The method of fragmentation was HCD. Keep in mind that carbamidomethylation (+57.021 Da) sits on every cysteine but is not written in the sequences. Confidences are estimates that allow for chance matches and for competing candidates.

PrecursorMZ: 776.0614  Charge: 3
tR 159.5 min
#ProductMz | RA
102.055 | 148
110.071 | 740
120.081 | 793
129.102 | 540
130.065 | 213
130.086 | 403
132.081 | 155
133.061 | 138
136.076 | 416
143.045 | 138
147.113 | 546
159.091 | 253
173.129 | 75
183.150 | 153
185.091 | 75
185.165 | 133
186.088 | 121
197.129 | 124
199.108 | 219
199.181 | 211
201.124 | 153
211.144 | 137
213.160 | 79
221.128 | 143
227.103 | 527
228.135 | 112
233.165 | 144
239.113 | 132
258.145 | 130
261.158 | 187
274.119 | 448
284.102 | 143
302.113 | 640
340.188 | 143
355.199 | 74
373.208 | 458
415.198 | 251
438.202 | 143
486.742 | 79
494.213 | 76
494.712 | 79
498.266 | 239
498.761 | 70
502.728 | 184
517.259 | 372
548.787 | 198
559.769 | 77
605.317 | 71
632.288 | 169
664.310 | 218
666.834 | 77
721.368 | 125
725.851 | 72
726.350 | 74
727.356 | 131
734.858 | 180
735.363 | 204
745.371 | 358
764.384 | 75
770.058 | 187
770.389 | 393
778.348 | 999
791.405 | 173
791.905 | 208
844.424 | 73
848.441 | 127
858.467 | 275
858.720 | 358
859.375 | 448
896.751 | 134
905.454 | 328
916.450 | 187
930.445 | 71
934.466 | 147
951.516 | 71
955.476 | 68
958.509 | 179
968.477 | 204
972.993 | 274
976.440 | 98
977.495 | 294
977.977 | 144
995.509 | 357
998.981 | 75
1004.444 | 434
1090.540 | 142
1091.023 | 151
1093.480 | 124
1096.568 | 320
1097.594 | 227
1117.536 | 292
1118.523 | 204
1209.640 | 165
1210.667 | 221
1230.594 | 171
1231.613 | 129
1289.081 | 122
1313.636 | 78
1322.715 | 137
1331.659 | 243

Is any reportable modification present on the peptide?
No, none to report.

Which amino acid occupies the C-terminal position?
The residue is lysine (K).

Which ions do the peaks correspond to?
778.348 b7; 120.081 imm F; 110.071 imm H; 147.113 y1; 129.102 y1-H2O; 227.103 internal PE; 373.208 y3; 1004.444 b9; 130.086 y1-NH3; 770.389 precursor-NH3 3+; 517.259 y5; 745.371 y7; 995.509 y9; 905.454 b16 2+; 1096.568 y10; 977.495 b18 2+; 1117.536 b10; 858.467 y8; 1331.659 b12; 498.266 y9 2+; 199.108 internal PE-CO; 664.310 b6; 791.905 b14 2+ isotope; 968.477 b18-H2O 2+; 735.363 b13 2+ isotope; 548.787 y10 2+; 770.058 precursor-H2O 3+; 502.728 b9 2+; 734.858 b13 2+; 791.405 b14 2+; 1230.594 b11; 632.288 y6; 1209.640 y11; 102.055 imm E; 438.202 b8 2+; 340.188 internal PEL; 1090.540 b20 2+; 1322.715 y12; 239.113 internal TH; 727.356 y7-H2O; 258.145 y2-H2O; 494.712 b9-NH3 2+ isotope; 1313.636 b12-H2O; 494.213 b9-NH3 2+; 185.091 internal SP; 355.199 y3-H2O; 726.350 b13-NH3 2+; 725.851 b13-H2O 2+; 605.317 y11 2+

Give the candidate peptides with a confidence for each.
RDSASFNPELLTHILDGSPEK
How sure: 99%